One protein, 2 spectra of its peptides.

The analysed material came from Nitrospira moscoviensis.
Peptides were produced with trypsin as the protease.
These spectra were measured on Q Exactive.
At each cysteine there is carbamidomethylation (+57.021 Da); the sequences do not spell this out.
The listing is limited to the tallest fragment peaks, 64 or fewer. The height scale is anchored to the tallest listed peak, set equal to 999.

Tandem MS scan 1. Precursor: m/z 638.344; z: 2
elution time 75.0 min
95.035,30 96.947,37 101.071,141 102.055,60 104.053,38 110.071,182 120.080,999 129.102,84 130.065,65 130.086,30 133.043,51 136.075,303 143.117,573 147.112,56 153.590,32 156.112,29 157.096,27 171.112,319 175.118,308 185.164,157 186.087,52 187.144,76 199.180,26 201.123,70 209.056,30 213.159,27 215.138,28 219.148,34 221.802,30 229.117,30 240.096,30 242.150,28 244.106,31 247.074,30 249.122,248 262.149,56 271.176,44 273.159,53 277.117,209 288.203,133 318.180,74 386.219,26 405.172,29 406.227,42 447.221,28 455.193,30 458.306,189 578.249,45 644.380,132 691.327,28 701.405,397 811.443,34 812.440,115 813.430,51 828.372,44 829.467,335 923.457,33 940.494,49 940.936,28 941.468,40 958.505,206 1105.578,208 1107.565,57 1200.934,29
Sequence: AVFEQGWGLIR
Certainty: 99%
Peak identities:
  175.118 y_1
  288.203 y_2
  458.306 y_4
  644.380 y_5
  701.405 y_6
  829.467 y_7
  958.505 y_8
  1105.578 y_9
  171.112 b_2
  318.180 b_3
  447.221 b_4
  271.176 y_2-NH3
  812.440 y_7-NH3
  940.494 y_8-H2O
  143.117 a_2
  186.087 internal-QG
  244.106 internal-GW
  249.122 internal-FE-CO
  277.117 internal-FE
  405.172 internal-FEQ
  101.071 imm Q
  102.055 imm E
  120.080 imm F

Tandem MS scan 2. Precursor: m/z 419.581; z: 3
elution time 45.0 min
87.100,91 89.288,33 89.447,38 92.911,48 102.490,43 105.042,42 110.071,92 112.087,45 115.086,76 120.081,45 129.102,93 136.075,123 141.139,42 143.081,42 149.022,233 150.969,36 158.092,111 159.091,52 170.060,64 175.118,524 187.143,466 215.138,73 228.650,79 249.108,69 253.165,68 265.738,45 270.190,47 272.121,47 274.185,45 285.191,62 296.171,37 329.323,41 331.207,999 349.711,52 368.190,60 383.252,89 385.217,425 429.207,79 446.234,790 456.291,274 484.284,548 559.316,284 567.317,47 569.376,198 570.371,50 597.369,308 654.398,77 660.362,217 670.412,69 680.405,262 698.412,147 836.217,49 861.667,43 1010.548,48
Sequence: LRDVITIDGVR
Certainty: 99%
Peak identities:
  175.118 y_1
  274.185 y_2
  331.207 y_3
  446.234 y_4
  559.316 y_5
  660.362 y_6
  270.190 b_2
  385.217 b_3
  484.284 b_4
  597.369 b_5
  698.412 b_6
  349.711 b_6++
  158.092 y_1-NH3
  429.207 y_4-NH3
  253.165 b_2-NH3
  368.190 b_3-NH3
  680.405 b_6-H2O
  456.291 a_4
  569.376 a_5
  187.143 internal-IT-CO
  215.138 internal-IT
  272.121 internal-DGV
  112.087 imm R-NH3

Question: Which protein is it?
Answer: Bifunctional Phosphomannomutase/phosphoglucomutase (manB, A0A0K2GFY5).

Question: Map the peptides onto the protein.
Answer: LRDVITIDGVR (405-415), AVFEQGWGLIR (416-426).

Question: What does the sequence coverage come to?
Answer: 5% coverage, from 22 of 477 residues.